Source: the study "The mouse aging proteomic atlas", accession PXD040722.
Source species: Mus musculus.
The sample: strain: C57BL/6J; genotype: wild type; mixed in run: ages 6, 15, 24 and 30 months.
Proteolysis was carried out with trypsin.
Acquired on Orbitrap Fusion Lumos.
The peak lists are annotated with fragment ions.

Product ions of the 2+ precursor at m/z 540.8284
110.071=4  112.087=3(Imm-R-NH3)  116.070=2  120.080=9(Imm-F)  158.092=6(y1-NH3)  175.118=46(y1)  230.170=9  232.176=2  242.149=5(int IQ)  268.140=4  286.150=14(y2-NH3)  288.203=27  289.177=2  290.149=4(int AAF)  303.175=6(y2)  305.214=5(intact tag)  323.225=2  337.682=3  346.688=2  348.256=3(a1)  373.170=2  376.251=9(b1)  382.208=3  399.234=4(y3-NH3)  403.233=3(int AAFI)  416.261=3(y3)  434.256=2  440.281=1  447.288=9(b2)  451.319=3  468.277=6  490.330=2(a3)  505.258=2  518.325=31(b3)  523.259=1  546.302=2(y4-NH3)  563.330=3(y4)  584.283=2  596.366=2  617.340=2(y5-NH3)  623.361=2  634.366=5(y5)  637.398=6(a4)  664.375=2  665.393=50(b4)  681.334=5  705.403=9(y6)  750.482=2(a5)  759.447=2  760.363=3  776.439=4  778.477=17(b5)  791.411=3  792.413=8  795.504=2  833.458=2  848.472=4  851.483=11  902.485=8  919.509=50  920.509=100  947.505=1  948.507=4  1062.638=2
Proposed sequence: (+304.21)-AAAFIQR
Estimated probability: 99%
Other contenders: none
Modified residues: a TMTpro tag on the N-terminus
Monoisotopic mass: 1079.6412 Da
Precursor mass error: +1.0 ppm
Share of listed intensity explained: 47%
Bond coverage: 6 of 6
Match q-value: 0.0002
Protein: Transmembrane protein 177 (Tmem177, Q8BPE4)
Position in protein: 8-14
Order taken from the database: none